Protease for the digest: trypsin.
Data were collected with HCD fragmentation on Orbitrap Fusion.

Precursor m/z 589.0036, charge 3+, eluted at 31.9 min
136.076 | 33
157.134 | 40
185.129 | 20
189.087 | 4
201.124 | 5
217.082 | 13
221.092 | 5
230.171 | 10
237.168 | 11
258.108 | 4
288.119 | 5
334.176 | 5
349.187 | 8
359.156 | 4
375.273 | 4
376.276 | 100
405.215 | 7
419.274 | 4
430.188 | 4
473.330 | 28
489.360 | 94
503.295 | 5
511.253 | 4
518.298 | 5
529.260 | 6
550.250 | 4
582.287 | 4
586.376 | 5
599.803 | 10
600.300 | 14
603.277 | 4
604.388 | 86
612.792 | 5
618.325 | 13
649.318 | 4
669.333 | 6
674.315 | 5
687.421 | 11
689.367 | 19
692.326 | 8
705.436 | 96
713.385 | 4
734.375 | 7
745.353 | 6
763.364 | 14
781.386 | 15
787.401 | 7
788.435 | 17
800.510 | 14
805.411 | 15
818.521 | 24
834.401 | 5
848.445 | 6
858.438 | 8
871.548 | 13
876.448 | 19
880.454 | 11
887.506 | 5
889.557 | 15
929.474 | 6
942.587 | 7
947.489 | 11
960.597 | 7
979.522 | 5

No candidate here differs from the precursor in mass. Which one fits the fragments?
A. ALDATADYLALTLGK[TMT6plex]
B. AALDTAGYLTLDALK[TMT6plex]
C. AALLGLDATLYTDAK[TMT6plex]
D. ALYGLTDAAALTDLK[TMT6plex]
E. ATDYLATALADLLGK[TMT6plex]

The answer is D. The counts of b and y ions that match are 2 for A, 6 for B, 1 for C, 14 for D and 2 for E.

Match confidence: very strong, 99%
Ion assignments: y1 = 376.276, y2 = 489.360, y3 = 604.388, y4 = 705.436, y5 = 818.521, y6 = 889.557, y7 = 960.597, b2 = 185.129, b4 = 405.215, b5 = 518.298, b7 = 734.375, b8 = 805.411, b9 = 876.448, b10 = 947.489, y3-H2O = 586.376, y4-H2O = 687.421, y5-H2O = 800.510, y6-H2O = 871.548, y7-H2O = 942.587, b8-H2O = 787.401, b9-H2O = 858.438, b10-H2O = 929.474, a2 = 157.134, internal TD-CO = 189.087, internal TD = 217.082, internal YG = 221.092, internal DAA = 258.108, internal TDA = 288.119, internal LYG = 334.176, internal TDAA = 359.156, immonium Y = 136.076, whole tag = 230.171